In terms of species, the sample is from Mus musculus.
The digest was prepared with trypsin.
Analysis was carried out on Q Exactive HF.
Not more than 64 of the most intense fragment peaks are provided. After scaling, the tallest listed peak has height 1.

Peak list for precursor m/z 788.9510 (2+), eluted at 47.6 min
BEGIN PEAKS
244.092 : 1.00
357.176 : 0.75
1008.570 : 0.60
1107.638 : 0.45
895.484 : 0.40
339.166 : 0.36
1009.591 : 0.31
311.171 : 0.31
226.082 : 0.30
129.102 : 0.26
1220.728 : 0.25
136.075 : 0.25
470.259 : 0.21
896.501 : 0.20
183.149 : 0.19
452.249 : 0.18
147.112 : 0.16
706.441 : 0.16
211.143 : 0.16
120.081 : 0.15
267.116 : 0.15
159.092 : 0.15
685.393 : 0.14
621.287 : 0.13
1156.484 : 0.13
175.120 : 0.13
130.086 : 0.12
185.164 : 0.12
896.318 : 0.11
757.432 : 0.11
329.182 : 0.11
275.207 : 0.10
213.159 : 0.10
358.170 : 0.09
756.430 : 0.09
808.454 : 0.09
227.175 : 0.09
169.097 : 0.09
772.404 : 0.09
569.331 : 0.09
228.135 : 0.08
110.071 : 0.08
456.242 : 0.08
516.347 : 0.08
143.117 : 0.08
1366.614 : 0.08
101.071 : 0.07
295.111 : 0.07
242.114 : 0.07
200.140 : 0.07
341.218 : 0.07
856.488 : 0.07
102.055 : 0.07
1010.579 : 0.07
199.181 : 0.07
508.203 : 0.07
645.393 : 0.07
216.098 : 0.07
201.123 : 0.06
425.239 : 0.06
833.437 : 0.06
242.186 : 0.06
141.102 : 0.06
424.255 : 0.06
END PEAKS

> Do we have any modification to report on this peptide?
No, there is none to report.

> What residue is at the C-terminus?
K (lysine).

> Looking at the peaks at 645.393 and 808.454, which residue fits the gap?
The step is 163.061; tyrosine (Y) has residue mass 163.063 and matches it.

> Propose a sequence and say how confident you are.
ENILVLSYEQLKK
P(correct): 99%
Lower-ranked matches: nothing close

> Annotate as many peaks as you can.
101.071 Q immonium, 102.055 a1, 129.102 y1-H2O, 130.086 y1-NH3, 136.075 Y immonium, 147.112 y1, 185.164 int(LV-CO), 199.181 int(IL-CO), 200.140 int(NI-CO), 201.123 int(LS), 213.159 int(LV), 216.098 a2, 226.082 b2-H2O, 227.175 int(IL), 228.135 int(NI), 242.186 int(LK), 244.092 b2, 275.207 y2, 329.182 a3, 339.166 b3-H2O, 341.218 int(NIL), 357.176 b3, 452.249 b4-H2O, 470.259 b4, 508.203 int(SYEQ), 516.347 y4, 569.331 b5, 645.393 y5, 808.454 y6, 895.484 y7, 1008.570 y8, 1107.638 y9, 1220.728 y10

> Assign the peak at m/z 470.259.
For m/z 470.259, the assignment is b4: the first 4 residues (ENIL), charge 1+.